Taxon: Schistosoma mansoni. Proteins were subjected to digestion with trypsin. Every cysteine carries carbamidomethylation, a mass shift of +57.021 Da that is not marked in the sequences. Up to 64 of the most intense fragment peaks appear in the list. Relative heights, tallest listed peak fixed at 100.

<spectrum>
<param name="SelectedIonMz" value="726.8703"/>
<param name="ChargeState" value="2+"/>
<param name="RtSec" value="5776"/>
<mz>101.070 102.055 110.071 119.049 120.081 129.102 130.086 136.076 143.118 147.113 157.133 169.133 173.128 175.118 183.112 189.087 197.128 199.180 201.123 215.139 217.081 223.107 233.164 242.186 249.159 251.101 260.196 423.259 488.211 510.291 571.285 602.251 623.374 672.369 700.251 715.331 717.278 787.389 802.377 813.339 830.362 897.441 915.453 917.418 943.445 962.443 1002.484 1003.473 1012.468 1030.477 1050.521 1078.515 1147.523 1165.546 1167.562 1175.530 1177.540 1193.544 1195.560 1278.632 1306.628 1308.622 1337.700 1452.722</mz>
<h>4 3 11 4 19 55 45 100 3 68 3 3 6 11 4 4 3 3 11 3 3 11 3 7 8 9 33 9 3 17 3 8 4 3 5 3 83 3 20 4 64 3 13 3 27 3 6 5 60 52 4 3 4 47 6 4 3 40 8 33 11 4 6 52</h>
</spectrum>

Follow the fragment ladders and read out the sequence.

Precursor (2+) at m/z 726.8703: neutral mass 1451.726 Da.

y series from the C-terminal end, starting value H2O + H+ (19.018):
y1 147.113: +128.095 = K
y2 260.196: +113.083 = L/I
y3 423.259: +163.063 = Y
y4 510.291: +87.032 = S
y5 623.374: +113.083 = L/I
y 1337.700: +714.326 = residues left unassigned
From the last y ion to the intact peptide (MH+): 115.03 = D

The b ladder begins at 1.007 (a proton) and is read from the N-terminus:
b2 217.081: +216.074 = possibly D + T, or E + S
b4 488.211: +271.130 = possibly D + R
b5 602.251: +114.040 = N
b6 717.278: +115.027 = D
b7 830.362: +113.084 = L/I
b8 943.445: +113.083 = L/I
b9 1030.477: +87.032 = S
b10 1193.544: +163.067 = Y
b11 1306.628: +113.084 = L/I
The last b ion falls 128.09 short of MH+ minus water, which corresponds to K

Given the precursor mass, the b ion at 217.081 and the y ion at 1337.700 break bonds that are 101.04 apart: T

Combined: DT[271.130]NDLLSYLK. These steps give only the mass of each gap. Leu and Ile weigh the same, so both are written L.

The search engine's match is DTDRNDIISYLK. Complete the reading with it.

271.130: DR, 271.128 by calculation
Peptide mass: 1451.726 Da (calculated).

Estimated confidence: confident, 99%
Assignments: 136.08: imm. Y; 717.28: b6; 147.11: y1; 830.36: b7; 1012.47: b9-H2O; 129.10: y1-H2O; 1030.48: b9; 1452.72: precursor; 1165.55: a10; 130.09: y1-NH3; 1193.54: b10; 260.20: y2; 1278.63: a11; 943.45: b8; 510.29: y4; 915.45: a8; 201.12: internal IS; 223.11: internal SY-CO; 1306.63: b11; 251.10: internal SY; 423.26: y3; 602.25: b5; 242.19: y2-H2O; 1002.48: a9; 173.13: internal IS-CO; 1337.70: y11; 700.25: b6-NH3; 1175.53: b10-H2O; 189.09: a2; 183.11: internal IS-H2O; 813.34: b7-NH3; 623.37: y5; 488.21: b4; 217.08: b2